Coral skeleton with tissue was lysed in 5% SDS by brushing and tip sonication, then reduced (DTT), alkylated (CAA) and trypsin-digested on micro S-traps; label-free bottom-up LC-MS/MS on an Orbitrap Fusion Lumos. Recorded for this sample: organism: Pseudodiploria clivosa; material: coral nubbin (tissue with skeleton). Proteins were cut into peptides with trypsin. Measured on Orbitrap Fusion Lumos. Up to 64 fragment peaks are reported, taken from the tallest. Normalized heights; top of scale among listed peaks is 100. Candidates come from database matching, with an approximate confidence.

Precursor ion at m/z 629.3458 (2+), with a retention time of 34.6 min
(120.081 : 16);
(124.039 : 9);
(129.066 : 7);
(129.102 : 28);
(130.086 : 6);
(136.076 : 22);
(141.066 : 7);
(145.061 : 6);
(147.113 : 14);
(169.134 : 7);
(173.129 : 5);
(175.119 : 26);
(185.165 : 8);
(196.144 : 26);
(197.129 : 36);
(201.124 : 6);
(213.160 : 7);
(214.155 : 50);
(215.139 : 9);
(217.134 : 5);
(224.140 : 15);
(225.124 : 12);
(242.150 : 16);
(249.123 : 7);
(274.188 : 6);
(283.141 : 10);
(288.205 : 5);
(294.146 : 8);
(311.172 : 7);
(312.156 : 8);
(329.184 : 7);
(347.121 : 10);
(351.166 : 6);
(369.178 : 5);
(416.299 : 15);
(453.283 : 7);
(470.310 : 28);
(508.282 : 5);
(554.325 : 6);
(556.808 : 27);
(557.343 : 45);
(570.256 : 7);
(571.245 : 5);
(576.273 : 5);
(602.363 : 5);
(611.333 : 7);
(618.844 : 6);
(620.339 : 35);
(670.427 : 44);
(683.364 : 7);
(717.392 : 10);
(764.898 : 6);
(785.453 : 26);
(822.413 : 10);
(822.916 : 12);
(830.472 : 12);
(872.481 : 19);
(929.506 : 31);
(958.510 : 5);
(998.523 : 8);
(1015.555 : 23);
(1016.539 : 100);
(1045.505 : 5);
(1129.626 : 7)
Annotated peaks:
* 175.119 = y(1) +R
* 274.188 = y(2) +V
* 470.310 = y(4) +PV
* 557.343 = y(5) +S
* 670.427 = y(6) +I
* 785.453 = y(7) +N(deam)
* 872.481 = y(8) +S
* 929.506 = y(9) +G
* 1016.539 = y(10) +S
* 1129.626 = y(11) +L
* 242.150 = b(2) +QL
* 329.184 = b(3) +S
* 453.283 = y(4)-NH3
* 998.523 = y(10)-H2O
* 556.808 = y(11)-NH3 2+
* 224.140 = b(2)-H2O
* 225.124 = b(2)-NH3
* 311.172 = b(3)-H2O
* 312.156 = b(3)-NH3
* 369.178 = b(4)-NH3
* 570.256 = b(6)-H2O
* 214.155 = a(2)
* 620.339 = precursor-H2O 2+
* 145.061 = int. SG
* 169.134 = int. PV-CO
* 173.129 = int. LS-CO
* 197.129 = int. PV
* 201.124 = int. LS
* 347.121 = int. SGSN(deam)
Best match: QLSGSN(deam)ISPVVR (0.99)
Chemical formula: C53H92N16O19
Calculated mass: 1256.6725 Da
Explained intensity: 64%
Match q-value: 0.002
Measured neutral mass: 1256.677 Da
Order not shown by the fragments: P9-V10